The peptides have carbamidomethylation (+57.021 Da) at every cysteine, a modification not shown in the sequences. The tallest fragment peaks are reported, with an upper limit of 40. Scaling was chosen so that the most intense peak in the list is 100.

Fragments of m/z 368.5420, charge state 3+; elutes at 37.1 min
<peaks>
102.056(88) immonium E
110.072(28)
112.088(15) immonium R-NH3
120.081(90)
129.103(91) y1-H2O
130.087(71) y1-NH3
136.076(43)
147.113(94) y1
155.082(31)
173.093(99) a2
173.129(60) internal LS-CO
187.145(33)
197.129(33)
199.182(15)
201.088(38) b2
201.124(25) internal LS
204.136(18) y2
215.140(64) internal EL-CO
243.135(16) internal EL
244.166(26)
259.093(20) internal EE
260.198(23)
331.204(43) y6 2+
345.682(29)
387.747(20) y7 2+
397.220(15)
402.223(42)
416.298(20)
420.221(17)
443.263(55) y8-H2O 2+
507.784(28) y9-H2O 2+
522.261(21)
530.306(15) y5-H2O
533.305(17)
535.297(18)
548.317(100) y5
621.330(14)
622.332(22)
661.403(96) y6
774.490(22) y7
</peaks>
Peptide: AEELLSRTGK, very high
Formula: C46H82N14O17 | Monoisotopic mass: 1102.5982 Da | Backbone bonds with an ion: 6 of 9 | Protein: Phosphatidylinositol 3,4,5-trisphosphate 5-phosphatase 1 (INPP5D, Q92835) | Species: Homo sapiens | Neutral mass: 1102.604 Da | Residues the ladder does not order: A1-E2, S6-T8

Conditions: The sample comes from Homo sapiens. Experimental condition: method: Q Exactive, LC-MS/MS. The protease here was trypsin. Fragmented by HCD.